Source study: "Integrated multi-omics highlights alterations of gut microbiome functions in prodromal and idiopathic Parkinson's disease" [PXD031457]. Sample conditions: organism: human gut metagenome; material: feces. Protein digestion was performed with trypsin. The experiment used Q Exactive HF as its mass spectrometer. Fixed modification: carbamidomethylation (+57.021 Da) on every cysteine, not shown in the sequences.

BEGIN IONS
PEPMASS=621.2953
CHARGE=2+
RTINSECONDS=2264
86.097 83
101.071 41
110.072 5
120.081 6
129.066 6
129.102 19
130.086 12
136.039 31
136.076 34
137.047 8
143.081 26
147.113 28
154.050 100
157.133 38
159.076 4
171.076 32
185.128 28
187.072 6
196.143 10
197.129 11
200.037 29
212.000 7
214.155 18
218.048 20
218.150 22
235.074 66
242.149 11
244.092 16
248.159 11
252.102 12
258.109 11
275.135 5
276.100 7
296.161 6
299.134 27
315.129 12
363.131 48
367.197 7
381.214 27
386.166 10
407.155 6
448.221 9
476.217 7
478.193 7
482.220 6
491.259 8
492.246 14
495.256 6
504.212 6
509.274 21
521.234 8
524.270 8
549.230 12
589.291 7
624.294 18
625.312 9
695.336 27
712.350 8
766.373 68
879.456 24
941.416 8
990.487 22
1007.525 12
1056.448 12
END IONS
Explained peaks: y1 +K 147.113, y2 +A 218.150, y3 +Y 381.214, y4 +Q 509.274, y5 +D 624.294, y6 +A 695.336, y7 +A 766.373, y8 +I 879.456, b2 +SM[Oxidation] 235.074, b3 +Q 363.131, b4 +I 476.217, y1-18 129.102, y1-17 130.086, y4-18 491.259, y4-17 492.246, y9-17 990.487, y9-18^2 495.256, b2-64 171.076, b3-64 299.134, a4 448.221, precursor-64^2 589.291, internal AA 143.081, internal IA-28 157.133, internal AD-28 159.076, internal IA 185.128, internal AD 187.072, internal QI-28 214.155, internal QI 242.149, internal DQ 244.092, internal AAD 258.109, internal M[Oxidation]Q 276.100, internal ADQ 315.129, internal AADQ 386.166, internal DQY 407.155, internal ADQY 478.193, imm L/I 86.097, imm Q 101.071, imm Y 136.076
Candidate sequences:
  SM[Oxidation]QIAADQYAK 99%
Mods: oxidation on M2; Elemental formula: C52H84N14O19S; Error: +0.2 ppm; Share of listed intensity explained: 71%; Bond coverage: 9 of 10; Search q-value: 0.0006; Measured neutral mass: 1240.576 Da; Stretches of unproven order: S1-M2